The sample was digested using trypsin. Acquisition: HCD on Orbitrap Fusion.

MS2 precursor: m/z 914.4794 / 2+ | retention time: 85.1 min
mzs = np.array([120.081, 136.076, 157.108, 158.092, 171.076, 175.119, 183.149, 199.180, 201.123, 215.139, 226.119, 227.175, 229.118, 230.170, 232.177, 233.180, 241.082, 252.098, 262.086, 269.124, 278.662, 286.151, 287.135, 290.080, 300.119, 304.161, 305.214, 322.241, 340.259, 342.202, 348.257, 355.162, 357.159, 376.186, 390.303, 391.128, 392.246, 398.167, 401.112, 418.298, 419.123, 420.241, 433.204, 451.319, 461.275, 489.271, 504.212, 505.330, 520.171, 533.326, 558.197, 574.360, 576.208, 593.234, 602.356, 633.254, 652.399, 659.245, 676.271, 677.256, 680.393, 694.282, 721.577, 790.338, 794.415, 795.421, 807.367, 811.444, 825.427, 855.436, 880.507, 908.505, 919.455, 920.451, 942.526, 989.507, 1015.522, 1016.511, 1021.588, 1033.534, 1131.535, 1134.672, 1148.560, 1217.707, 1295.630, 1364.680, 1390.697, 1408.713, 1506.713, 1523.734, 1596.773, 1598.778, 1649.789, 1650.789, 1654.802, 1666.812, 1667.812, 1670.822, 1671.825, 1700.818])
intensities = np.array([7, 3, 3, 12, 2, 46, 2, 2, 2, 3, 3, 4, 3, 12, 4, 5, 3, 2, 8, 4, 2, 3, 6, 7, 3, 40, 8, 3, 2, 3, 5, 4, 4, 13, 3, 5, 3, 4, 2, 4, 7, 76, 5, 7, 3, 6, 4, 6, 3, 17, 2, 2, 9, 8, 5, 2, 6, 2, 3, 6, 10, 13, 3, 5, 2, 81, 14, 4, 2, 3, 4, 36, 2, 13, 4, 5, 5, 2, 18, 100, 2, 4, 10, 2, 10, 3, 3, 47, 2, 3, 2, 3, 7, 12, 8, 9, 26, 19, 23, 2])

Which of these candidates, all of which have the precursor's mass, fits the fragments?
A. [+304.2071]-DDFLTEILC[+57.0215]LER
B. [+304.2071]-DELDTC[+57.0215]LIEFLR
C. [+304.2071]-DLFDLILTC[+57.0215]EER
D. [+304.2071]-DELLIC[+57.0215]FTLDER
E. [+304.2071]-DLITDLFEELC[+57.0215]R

Candidate C.

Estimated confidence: very high, 99%
Explained peaks: imm. F at 120.081, y1-H2O at 157.108, y1-NH3 at 158.092, y1 at 175.119, internal LI-CO at 199.180, internal DL-CO at 201.123, internal LT at 215.139, internal LI at 227.175, internal DL at 229.118, internal TC[+57.0215] at 262.086, y2-H2O at 286.151, y2-NH3 at 287.135, internal C[+57.0215]E at 290.080, y2 at 304.161, tag ion at 305.214, internal LIL at 340.259, internal DLI at 342.202, internal LFD at 376.186, internal TC[+57.0215]E at 391.128, a1 at 392.246, internal C[+57.0215]EE-H2O at 401.112, internal C[+57.0215]EE at 419.123, b1 at 420.241, y3 at 433.204, internal LFDL at 489.271, internal LTC[+57.0215]E at 504.212, a2 at 505.330, internal TC[+57.0215]EE at 520.171, b2 at 533.326, y4-NH3 at 576.208, y4 at 593.234, a3 at 652.399, y5-H2O at 676.271, y5-NH3 at 677.256, b3 at 680.393, y5 at 694.282, y6-NH3 at 790.338, b4 at 795.421, y6 at 807.367, a5 at 880.507, b5 at 908.505, y7 at 920.451, y8-H2O at 1015.522, y8-NH3 at 1016.511, b6 at 1021.588, y8 at 1033.534, y9-NH3 at 1131.535, b7 at 1134.672, y9 at 1148.560, b8-H2O at 1217.707, y10 at 1295.630, y11-H2O at 1390.697, y11 at 1408.713